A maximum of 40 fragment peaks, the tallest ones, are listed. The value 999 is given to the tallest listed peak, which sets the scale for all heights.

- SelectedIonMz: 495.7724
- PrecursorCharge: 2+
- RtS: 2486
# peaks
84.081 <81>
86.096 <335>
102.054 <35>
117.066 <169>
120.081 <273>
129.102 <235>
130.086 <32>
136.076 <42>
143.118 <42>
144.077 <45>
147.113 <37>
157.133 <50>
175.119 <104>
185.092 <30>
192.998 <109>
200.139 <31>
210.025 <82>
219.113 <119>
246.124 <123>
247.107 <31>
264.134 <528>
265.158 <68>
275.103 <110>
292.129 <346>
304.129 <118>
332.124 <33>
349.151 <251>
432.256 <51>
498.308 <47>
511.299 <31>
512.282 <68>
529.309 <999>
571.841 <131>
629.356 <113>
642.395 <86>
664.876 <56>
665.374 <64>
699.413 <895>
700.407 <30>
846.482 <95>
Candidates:
1. [Carbamidomethyl]-SFGLPSIGR (prob. 75%)
Measured neutral mass: 989.530 Da
Fragment ions: 529.31 y5 | 699.41 y7 | 264.13 a2 | 292.13 b2 | 86.10 Imm-L/I | 120.08 Imm-F | 349.15 b3 | 117.07 a1 | 175.12 y1 | 846.48 y8 | 642.40 y6 | 265.16 y5++ | 512.28 y5-NH3 | 432.26 y4 | 511.30 y5-H2O | 185.09 PS internal

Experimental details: The origin of the sample is Mus musculus. Sample conditions: material: keratinocytes; genotype: Cre-inducible TurboID-MAP3K1 transgenic. Digestion was done with trypsin. Which instrument and fragmentation? Orbitrap Eclipse and HCD.